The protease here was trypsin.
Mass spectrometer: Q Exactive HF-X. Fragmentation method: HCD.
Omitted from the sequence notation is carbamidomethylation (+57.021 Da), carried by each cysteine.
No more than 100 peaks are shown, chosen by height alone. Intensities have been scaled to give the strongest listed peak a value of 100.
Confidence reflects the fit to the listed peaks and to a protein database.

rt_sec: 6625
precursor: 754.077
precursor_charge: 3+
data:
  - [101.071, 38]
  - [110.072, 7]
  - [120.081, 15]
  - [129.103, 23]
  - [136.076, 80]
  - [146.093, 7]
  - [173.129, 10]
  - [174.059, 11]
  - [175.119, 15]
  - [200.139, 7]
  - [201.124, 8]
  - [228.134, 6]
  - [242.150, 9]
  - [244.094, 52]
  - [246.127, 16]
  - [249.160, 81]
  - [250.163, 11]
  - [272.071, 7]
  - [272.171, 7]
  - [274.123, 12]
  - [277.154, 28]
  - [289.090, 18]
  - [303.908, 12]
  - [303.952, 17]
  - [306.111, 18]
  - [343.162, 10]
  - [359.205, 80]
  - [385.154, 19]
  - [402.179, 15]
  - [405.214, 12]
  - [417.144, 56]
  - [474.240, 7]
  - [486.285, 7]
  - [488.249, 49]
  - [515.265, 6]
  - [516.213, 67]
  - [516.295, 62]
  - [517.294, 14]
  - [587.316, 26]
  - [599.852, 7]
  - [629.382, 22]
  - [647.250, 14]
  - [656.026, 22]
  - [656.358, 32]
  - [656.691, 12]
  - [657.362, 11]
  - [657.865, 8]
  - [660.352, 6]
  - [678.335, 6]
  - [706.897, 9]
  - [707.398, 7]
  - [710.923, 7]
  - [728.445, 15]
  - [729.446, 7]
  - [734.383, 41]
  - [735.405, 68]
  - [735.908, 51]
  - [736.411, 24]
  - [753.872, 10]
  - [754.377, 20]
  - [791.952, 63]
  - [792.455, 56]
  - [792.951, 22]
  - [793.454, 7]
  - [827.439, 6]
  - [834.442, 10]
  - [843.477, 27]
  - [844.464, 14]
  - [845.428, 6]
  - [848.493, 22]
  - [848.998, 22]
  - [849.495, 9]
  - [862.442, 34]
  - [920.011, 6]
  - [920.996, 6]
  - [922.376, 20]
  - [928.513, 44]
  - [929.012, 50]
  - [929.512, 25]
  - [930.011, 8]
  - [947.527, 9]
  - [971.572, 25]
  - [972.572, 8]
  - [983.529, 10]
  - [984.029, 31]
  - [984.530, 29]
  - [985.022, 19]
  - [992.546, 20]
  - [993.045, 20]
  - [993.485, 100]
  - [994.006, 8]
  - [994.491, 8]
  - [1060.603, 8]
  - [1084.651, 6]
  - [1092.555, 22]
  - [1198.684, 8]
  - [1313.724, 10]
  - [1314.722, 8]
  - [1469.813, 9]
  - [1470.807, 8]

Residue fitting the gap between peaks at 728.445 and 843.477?
The difference is 115.032, which corresponds to aspartate (D), residue mass 115.027.

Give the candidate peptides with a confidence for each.
YLQCILGVDNIKDVIPFPR
Confidence: 0.99

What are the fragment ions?
imm. Q 101.071, imm. F 120.081, imm. Y 136.076, y1 175.119, internal NI-CO 200.139, internal NI 228.134, internal LQ 242.150, internal CI-CO 246.127, a2 249.160, a2 M+1 250.163, y2 272.171, internal CI 274.123, b2 277.154, internal DNI 343.162, internal LQC 402.179, b3 405.214, y8(2+) 486.285, internal LQCI 515.265, y4 516.295, y4 M+1 517.294, y10(2+) 599.852, y5 629.382, b5 678.335, y12(2+) 706.897, y12(2+) M+1 707.398, y6 728.445, y6 M+1 729.446, y13(2+) 735.405, y13(2+) M+1 735.908, y13(2+) M+2 736.411, y14(2+) 791.952, y14(2+) M+1 792.455, y14(2+) M+2 792.951, y14(2+) M+3 793.454, y7 843.477, y15(2+) 848.493, y15(2+) M+1 848.998, y15(2+) M+2 849.495, y16-NH3(2+) 920.011, y16(2+) 928.513, y16(2+) M+1 929.012, y16(2+) M+2 929.512, y16(2+) M+3 930.011, y8 971.572, y8 M+1 972.572, y17-H2O(2+) 983.529, y17-NH3(2+) 984.029, y17-NH3(2+) M+1 984.530, y17(2+) 992.546, y17(2+) M+1 993.045, y9 1084.651, y10 1198.684, y11 1313.724, y11 M+1 1314.722, y13 1469.813, y13 M+1 1470.807

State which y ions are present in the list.
y1, y2, y4, y5, y6, y7, y8, y9, y10, y11, y12, y13, y14, y15, y16 and y17.

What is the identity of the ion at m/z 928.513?
The peak at m/z 928.513 belongs to y16(2+), i.e. the last 16 residues (CILGVDNIKDVIPFPR), charge 2+.